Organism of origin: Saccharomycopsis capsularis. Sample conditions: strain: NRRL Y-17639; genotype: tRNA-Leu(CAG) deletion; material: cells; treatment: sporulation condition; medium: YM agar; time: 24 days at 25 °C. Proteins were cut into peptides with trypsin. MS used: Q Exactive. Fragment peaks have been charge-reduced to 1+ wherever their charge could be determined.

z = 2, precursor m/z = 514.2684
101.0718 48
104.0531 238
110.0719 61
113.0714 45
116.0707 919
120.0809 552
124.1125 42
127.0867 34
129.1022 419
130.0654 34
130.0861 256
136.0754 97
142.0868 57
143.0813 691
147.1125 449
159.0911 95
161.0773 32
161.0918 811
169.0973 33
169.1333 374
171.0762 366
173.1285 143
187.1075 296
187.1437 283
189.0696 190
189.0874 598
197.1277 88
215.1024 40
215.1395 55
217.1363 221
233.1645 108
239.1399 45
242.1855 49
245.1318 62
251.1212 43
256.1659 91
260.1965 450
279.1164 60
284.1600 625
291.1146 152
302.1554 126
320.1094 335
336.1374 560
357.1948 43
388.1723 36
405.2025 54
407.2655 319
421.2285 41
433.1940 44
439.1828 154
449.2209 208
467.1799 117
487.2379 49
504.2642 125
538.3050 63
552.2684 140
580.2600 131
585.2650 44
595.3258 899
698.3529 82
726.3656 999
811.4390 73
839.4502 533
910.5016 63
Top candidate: STLMGMFLK
Confidence in the match: 99%
Modifications: none
Calculated mass: 1026.5242 Da
Mass error: -1.9 ppm
Intensity explained: 69%
Backbone bonds with an ion: 7 of 8
Assigned peaks:
mz,ion
147.1125,y1 +K
260.1965,y2 +L
407.2655,y3 +F
538.3050,y4 +M
595.3258,y5 +G
726.3656,y6 +M
839.4502,y7 +L
189.0874,b2 +ST
129.1022,y1-18
130.0861,y1-17
242.1855,y2-18
171.0762,b2-18
284.1600,b3-18
161.0918,a2
187.1437,internal TL-28
189.0696,internal MG
197.1277,internal TL-18
215.1395,internal TL
217.1363,internal LM-28
245.1318,internal LM
251.1212,internal MF-28
279.1164,internal MF
302.1554,internal LMG
320.1094,internal MGM
336.1374,internal GMF
433.1940,internal LMGM
449.2209,internal GMFL
467.1799,internal MGMF
104.0531,immonium M
120.0809,immonium F